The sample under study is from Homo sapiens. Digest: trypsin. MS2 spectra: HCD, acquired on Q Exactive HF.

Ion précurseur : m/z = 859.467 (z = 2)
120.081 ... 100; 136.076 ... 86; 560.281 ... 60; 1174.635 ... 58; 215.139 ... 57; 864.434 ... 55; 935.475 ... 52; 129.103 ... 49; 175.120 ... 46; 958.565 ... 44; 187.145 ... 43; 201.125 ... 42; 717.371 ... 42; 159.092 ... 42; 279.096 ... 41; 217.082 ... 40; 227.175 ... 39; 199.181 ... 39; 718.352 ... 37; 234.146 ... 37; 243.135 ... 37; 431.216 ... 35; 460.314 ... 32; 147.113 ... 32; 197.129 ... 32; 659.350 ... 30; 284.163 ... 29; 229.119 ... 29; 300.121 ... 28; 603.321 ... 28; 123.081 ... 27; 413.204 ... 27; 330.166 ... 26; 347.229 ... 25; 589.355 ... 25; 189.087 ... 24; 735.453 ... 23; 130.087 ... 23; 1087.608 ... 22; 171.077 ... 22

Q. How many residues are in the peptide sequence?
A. It contains 16 residues.

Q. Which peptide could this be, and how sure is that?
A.
  ITSELSEANALELLSK [99%]

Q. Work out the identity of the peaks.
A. 129.103 -> y1-H2O | 130.087 -> y1-NH3 | 147.113 -> y1 | 187.145 -> a2 | 197.129 -> b2-H2O | 215.139 -> b2 | 234.146 -> y2 | 284.163 -> b3-H2O | 330.166 -> SEL internal | 347.229 -> y3 | 413.204 -> b4-H2O | 431.216 -> b4 | 460.314 -> y4 | 589.355 -> y5 | 958.565 -> y9 | 1087.608 -> y10 | 1174.635 -> y11

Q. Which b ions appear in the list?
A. b2 and b4.

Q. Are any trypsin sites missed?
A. Zero.

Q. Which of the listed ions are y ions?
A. y1, y2, y3, y4, y5, y9, y10 and y11.

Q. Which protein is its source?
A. Telomere-associated protein RIF1 (RIF1, Q5UIP0), residues 88 to 103.